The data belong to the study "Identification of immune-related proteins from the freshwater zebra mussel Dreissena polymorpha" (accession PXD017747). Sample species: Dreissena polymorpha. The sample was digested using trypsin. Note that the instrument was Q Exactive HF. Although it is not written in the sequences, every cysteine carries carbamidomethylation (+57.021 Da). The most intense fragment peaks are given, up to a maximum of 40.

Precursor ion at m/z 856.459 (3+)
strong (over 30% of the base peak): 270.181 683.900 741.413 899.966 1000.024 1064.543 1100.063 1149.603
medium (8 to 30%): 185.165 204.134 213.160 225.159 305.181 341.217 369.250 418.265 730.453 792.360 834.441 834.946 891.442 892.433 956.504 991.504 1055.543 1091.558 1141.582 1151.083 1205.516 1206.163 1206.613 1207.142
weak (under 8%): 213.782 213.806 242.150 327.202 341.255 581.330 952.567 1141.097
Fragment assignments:
  730.453 y6
  683.900 y11++
  741.413 y12++
  834.441 y14++
  899.966 y15++
  956.504 y16++
  1000.024 y17++
  1064.543 y18++
  1100.063 y19++
  1149.603 y20++
  270.181 b3
  369.250 b4
  991.504 y17-NH3++
  1055.543 y18-H2O++
  1091.558 y19-NH3++
  341.255 a4
  185.165 VI-CO internal
  213.160 VI internal
  341.217 LNI internal
  834.946 y14++ M+1
Match: GVIVAESIMADDRETLHSLNIKR
Confidence: confident
Matched intensity: 75%
Backbone bonds with an ion: 10 of 22
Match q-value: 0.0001
Neutral mass: 2566.355 Da
Order not shown by the fragments: G1-I3, A10-D11, R13-H17, S18-R23
Probably mixed in: ASGNKYGNVVELQCDEGYYLTGK (3+, m/z 855.74): y2 204.134, y3 305.181, y4 418.265, y5 581.330, b8 792.360, y10 1205.516